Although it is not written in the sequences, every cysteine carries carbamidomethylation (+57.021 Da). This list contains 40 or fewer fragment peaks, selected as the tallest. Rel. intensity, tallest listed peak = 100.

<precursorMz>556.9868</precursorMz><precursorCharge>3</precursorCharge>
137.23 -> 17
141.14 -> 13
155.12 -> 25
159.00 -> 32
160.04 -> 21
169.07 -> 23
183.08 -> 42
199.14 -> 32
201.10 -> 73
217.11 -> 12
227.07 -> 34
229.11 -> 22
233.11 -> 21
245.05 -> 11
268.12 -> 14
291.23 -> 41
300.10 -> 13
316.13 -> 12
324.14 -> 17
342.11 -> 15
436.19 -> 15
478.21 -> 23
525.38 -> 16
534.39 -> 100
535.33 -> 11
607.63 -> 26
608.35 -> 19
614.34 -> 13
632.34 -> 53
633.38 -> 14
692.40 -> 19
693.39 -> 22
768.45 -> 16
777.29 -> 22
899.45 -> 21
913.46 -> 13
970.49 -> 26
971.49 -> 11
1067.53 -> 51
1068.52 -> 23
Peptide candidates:
1. EVLLFPAMK(+8)PEDK(+8)K(+8) (prob. 0.99)
Elemental formula: C58[13C]18H125N11[15N]6O21S
Monoisotopic mass: 1667.9383 Da
Precursor mass error: +0.2 ppm
Bond coverage: 11 of 13
Source protein: Lysine--tRNA ligase (KARS1, Q15046)
Residues: 566-579
Taxon: Homo sapiens
Order taken from the database: E1-V2, E11-D12
Peak labels: y1 (155.12), y2 (291.23), y4 (535.33), y4++ (268.12), y5 (632.34), y6 (768.45), y7 (899.45), y8 (970.49), y9 (1067.53), y9++ (534.39), y10++ (607.63), b2 (229.11), b3 (342.11), y5-H2O (614.34), y9-H2O++ (525.38), b3-H2O (324.14), a2 (201.10), y5 isotope (633.38), y8 isotope (971.49), y9 isotope (1068.52)

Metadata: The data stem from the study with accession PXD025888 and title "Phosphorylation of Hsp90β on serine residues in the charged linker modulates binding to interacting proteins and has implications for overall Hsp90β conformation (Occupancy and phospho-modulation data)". In terms of species, the sample is from Homo sapiens. Data acquired on Orbitrap Fusion. Fragments were measured at unit resolution, so match them within 0.5 m/z.